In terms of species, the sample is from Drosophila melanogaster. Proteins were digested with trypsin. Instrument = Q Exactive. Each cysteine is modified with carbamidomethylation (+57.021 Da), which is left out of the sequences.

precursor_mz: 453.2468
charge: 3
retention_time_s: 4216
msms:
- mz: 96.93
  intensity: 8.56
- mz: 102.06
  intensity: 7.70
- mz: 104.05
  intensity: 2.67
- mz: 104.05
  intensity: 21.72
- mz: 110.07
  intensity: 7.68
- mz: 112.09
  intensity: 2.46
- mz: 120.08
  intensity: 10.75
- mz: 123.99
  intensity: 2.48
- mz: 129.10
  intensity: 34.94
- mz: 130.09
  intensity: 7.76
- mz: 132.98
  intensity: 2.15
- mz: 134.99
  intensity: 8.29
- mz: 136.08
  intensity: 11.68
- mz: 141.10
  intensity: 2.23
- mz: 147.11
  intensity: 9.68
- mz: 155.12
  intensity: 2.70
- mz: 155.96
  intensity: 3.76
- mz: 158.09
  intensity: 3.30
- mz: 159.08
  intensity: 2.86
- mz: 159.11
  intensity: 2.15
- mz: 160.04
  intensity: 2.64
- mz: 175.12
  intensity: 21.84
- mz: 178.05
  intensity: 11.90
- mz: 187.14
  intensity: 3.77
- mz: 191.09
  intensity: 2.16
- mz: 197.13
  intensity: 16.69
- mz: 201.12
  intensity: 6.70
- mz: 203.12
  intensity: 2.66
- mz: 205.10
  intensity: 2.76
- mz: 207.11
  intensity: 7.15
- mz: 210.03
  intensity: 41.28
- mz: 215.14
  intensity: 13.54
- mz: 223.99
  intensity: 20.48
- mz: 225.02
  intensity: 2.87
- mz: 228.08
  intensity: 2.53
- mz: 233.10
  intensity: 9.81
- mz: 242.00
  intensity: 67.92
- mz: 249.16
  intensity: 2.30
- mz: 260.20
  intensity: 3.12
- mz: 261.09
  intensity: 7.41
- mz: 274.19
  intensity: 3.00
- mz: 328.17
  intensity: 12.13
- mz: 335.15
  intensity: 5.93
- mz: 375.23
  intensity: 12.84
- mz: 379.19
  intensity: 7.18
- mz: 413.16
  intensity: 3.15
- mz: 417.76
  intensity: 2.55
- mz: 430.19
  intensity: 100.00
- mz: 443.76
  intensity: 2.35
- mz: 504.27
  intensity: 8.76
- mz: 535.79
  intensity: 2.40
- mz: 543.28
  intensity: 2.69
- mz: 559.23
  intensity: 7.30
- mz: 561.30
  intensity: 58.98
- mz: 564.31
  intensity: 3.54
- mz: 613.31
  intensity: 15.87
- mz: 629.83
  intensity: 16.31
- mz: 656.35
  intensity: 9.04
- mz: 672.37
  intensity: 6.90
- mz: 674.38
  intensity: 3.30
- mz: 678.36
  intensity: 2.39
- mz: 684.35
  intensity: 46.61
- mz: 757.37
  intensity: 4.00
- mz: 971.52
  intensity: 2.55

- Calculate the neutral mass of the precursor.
  In daltons, 1356.719, from (m/z − 1.00728) × 3.

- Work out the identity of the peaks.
  102.06 is immonium E; 104.05 is immonium M; 112.09 is immonium R-NH3; 158.09 is y1-NH3; 175.12 is y1; 203.12 is a2; 274.19 is y2; 375.23 is y3; 504.27 is y4; 543.28 is y5-H2O; 561.30 is y5; 564.31 is y10(2+); 613.31 is b5; 629.83 is y11(2+); 656.35 is a6; 674.38 is y6; 684.35 is b6; 971.52 is y9

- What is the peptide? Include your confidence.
  VMRPEAIGETVR [almost certain, 99%]

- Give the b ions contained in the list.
  b5 and b6.

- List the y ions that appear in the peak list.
  y1, y2, y3, y4, y5, y6, y9, y10 and y11.